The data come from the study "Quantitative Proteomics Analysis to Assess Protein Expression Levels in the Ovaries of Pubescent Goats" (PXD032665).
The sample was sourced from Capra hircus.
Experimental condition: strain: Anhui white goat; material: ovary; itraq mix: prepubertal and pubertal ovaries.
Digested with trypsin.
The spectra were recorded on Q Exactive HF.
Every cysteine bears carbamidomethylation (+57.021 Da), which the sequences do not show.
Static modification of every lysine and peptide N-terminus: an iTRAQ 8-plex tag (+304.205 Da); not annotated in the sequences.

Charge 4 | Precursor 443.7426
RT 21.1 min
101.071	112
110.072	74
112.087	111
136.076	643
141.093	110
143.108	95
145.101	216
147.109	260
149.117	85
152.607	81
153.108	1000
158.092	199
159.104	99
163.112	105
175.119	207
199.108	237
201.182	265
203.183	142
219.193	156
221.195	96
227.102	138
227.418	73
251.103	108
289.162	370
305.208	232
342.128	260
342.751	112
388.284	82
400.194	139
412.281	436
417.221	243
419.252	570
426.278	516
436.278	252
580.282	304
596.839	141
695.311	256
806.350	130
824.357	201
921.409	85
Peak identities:
mz,ion
101.071,immonium Q
112.087,immonium R-NH3
136.076,immonium Y
158.092,y_1-NH3
175.119,y_1
199.108,internal PE-CO
227.102,internal PE
289.162,y_3
342.128,internal PED
400.194,y_4-NH3
417.221,y_4
419.252,b_1
426.278,b_2 2+
580.282,y_5
596.839,b_5 2+
695.311,y_6
806.350,y_7-H2O
824.357,y_7
921.409,y_8
Best hit: NKPEDYQGGR
Certainty: 99%
Elemental formula: C62[13C]14H122N22[15N]2O24
Calculated mass: 1770.9474 Da
Precursor mass error: -3.5 ppm
Matched intensity: 54%
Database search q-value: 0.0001
Observed mass: 1770.941 Da